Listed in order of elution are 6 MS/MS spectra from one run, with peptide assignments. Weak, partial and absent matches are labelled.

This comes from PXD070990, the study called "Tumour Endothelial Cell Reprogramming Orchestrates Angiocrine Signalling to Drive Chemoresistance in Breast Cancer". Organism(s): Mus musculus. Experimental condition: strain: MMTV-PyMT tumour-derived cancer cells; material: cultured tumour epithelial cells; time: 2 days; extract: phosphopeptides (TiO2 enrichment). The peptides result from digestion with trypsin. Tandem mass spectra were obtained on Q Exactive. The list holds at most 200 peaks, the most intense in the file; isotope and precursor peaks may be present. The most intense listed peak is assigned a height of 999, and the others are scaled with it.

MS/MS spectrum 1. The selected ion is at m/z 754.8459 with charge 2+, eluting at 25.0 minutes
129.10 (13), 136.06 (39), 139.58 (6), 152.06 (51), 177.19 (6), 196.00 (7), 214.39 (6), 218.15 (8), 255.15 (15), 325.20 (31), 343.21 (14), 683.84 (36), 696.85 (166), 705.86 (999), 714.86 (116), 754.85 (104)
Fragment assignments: 343.21: y(3) +APR | 255.15: y(2)-NH3 | 325.20: b(3)-H3PO4 | 705.86: parent-H3PO4(2+) | 754.85: parent(2+)
First choice: RVS(+79.97)GSATPNSEAPR - unlikely; RVSGSAT(+79.97)PNSEAPR - unlikely; RVSGSATPNS(+79.97)EAPR - unlikely; RVSGS(+79.97)ATPNSEAPR - unlikely

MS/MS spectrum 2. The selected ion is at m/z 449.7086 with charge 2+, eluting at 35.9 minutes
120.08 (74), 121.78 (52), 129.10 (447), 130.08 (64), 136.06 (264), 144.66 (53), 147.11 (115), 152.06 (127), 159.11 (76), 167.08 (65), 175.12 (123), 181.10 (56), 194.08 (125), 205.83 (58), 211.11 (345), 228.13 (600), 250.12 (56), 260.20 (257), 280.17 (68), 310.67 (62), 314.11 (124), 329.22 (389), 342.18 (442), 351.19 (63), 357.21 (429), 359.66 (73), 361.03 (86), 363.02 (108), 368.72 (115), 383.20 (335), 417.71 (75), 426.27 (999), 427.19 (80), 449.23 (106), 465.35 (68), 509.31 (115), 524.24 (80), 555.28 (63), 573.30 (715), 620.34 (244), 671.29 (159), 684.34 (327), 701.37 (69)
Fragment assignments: 147.11: y(1) +K | 260.20: y(2) +L | 427.19: y(3) +S(+79.97) | 524.24: y(4) +P | 671.29: y(5) +M(+15.99) | 228.13: b(2) +VQ | 129.10: y(1)-H2O | 130.08: y(1)-NH3 | 329.22: y(3)-H3PO4 | 426.27: y(4)-H3PO4 | 573.30: y(5)-H3PO4 | 211.11: b(2)-NH3 | 417.71: parent-CH4SO(2+)
First choice: VQM(+15.99)PS(+79.97)LK - confident
Calculated monoisotopic mass: 897.4031 Da; Mass error: -0.5 ppm; Cleavages seen: 5 of 6; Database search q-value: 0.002

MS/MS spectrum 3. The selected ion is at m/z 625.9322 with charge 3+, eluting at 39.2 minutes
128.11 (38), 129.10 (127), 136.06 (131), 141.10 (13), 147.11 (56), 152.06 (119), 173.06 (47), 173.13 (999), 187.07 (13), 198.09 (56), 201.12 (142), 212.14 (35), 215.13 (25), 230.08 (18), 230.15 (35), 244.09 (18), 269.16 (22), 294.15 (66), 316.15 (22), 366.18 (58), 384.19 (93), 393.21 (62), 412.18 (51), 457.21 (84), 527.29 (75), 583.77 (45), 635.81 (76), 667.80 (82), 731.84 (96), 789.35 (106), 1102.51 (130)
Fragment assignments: 147.11: y(1) +K | 294.15: y(2) +M(+15.99) | 457.21: y(3) +Y | 583.77: y(9)(2+) | 201.12: b(2) +SL | 316.15: b(3) +D | 129.10: y(1)-H2O | 230.15: y(2)-CH4SO | 393.21: y(3)-CH4SO | 1102.51: y(9)-CH4SO | 667.80: y(11)-H3PO4(2+) | 731.84: y(13)-H3PO4(2+) | 789.35: y(14)-H3PO4(2+) | 173.13: a(2) | 173.06: int. DG | 244.09: int. EN
First choice: SLDGAS(+79.97)VSENHEIYM(+15.99)K - likely; SLDGASVS(+79.97)ENHEIYM(+15.99)K - unlikely

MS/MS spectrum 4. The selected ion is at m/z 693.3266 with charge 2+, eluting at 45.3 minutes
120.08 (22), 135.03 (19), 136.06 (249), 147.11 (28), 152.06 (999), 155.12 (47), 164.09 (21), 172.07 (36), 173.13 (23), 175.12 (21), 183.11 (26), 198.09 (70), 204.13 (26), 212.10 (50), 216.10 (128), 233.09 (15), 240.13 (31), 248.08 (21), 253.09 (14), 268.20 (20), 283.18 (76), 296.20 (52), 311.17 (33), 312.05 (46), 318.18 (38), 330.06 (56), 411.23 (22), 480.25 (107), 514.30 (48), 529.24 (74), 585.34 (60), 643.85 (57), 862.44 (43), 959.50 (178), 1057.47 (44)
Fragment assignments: 147.11: y(1) +K | 204.13: y(2) +G | 318.18: y(3) +N | 1057.47: y(9) | 529.24: y(9)(2+) | 216.10: b(3) +AGS | 514.30: y(5)-H3PO4 | 585.34: y(6)-H3PO4 | 862.44: y(8)-H3PO4 | 959.50: y(9)-H3PO4 | 480.25: y(9)-H3PO4(2+) | 198.09: b(3)-H2O | 311.17: b(4)-H2O
First choice: AGSLPNYAT(+79.97)INGK - confident
Calculated monoisotopic mass: 1384.6388 Da; Mass error: -0.1 ppm; Cleavages seen: 5 of 12

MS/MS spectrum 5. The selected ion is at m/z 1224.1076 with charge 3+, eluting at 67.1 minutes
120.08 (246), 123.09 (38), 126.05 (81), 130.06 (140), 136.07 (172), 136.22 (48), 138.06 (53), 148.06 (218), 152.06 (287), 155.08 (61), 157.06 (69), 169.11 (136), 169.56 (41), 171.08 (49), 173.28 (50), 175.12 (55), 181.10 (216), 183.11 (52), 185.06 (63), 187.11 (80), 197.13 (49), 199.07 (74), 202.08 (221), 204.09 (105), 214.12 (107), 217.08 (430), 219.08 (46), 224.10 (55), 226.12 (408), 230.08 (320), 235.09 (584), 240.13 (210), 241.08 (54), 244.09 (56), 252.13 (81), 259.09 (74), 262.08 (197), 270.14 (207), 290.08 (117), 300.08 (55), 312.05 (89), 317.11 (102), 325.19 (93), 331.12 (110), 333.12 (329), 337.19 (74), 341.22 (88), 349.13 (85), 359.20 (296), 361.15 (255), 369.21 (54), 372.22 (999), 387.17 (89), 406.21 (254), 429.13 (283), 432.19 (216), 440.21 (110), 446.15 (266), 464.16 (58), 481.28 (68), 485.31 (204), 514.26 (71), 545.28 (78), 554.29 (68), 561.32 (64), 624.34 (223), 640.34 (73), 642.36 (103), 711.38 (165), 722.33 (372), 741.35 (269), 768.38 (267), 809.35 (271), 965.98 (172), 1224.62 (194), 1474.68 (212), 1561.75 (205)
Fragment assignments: 148.06: y(1) +E | 235.09: y(2) +S | 349.13: y(3) +N | 464.16: y(4) +D | 214.12: b(2) +VN | 361.15: b(3) +M(+15.99) | 432.19: b(4) +A | 545.28: b(5) +L | 217.08: y(2)-H2O | 331.12: y(3)-H2O | 446.15: y(4)-H2O | 481.28: b(5)-CH4SO | 317.11: int. DNS | 333.12: int. NM(+15.99)A | 120.08: imm(F)
First choice: VNM(+15.99)ALGFS(+79.97)DFDLSEGDDDDHDGDDAENDVDNSE - possible; VNM(+15.99)ALGFSDFDLS(+79.97)EGDDDDHDGDDAENDVDNSE - possible

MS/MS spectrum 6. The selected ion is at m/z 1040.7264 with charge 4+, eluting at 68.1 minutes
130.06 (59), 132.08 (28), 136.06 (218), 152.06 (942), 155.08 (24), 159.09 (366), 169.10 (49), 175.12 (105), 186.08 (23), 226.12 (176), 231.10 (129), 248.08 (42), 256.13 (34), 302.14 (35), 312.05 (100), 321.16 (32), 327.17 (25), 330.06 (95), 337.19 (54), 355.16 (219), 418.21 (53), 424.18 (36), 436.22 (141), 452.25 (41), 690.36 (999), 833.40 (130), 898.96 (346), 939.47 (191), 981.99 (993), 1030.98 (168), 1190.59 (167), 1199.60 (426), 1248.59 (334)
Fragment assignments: 175.12: y(1) +R | 690.36: y(6) | 898.96: y(16)(2+) | 1030.98: y(18)(2+) +PS(+79.97) | 231.10: b(2) +TE | 302.14: b(3) +A | 939.47: b(10) | 981.99: y(18)-H3PO4(2+) | 1248.59: y(23)-H3PO4(2+) | 155.08: int. PG | 169.10: int. AP | 226.12: int. PQ | 256.13: int. PAS | 327.17: int. APAS | 337.19: int. APAP | 355.16: int. PQE | 159.09: imm(W)
First choice: TEAPAPASTIPQESWPGPTT(+79.97)PS(+79.97)PTSRPPWAVDPAFAER - possible; TEAPAPASTIPQESWPGPT(+79.97)TPS(+79.97)PTSRPPWAVDPAFAER - unlikely; TEAPAPASTIPQES(+79.97)WPGPTTPS(+79.97)PTSRPPWAVDPAFAER - unlikely